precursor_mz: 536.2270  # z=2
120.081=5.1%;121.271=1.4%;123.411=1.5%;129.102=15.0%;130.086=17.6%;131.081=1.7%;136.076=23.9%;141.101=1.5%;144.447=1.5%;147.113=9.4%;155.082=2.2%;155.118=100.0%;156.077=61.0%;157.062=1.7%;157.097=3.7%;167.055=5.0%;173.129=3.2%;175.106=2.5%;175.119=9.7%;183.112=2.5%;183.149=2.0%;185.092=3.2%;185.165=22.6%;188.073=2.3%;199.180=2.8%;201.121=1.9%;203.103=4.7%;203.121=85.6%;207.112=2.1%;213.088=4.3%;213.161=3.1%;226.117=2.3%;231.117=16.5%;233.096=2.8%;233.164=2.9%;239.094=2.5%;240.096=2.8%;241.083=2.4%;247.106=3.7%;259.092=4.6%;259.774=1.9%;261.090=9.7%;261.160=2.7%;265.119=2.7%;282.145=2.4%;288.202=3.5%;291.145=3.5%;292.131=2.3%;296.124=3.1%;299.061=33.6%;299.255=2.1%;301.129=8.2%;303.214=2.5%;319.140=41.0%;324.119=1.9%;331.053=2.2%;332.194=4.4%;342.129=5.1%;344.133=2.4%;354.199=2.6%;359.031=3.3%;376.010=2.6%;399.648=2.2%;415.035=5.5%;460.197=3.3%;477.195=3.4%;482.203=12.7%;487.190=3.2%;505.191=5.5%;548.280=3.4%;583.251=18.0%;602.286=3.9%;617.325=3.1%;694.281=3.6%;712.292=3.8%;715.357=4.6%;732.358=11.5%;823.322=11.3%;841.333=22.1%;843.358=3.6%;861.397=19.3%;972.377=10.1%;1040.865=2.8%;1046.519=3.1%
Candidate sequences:
  VMEETYYH | very high
Formula: C48H66N10O16S
Precursor error: +1.4 ppm
Bonds covered: 7 of 7
Measured neutral mass: 1070.439 Da
Interpreted peaks: 136.076 -> imm. Y | 156.077 -> y1 | 203.121 -> a2 | 231.117 -> b2 | 233.096 -> internal-ME-CO | 241.083 -> internal-EE-H2O | 247.106 -> internal-TY-H2O | 259.092 -> internal-EE | 261.090 -> internal-ME | 265.119 -> internal-TY | 292.131 -> y4++ | 301.129 -> y2-H2O | 319.140 -> y2 | 482.203 -> y3 | 583.251 -> y4 | 694.281 -> y5-H2O | 712.292 -> y5 | 823.322 -> y6-H2O | 841.333 -> y6 | 972.377 -> y7

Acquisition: Origin (species): Homo sapiens. The study profiles proteins AMPylated by the human Fic enzyme HYPE in mammalian cell lysate using chemoproteomic ATP analogue probes and quantitative mass spectrometry. Runs compare lysates treated with different enzyme forms, probe against natural ATP, and titration series of ATP competitor and dilution. Sample conditions: method: LC-MS/MS Q Exactive. Precursors were fragmented using HCD.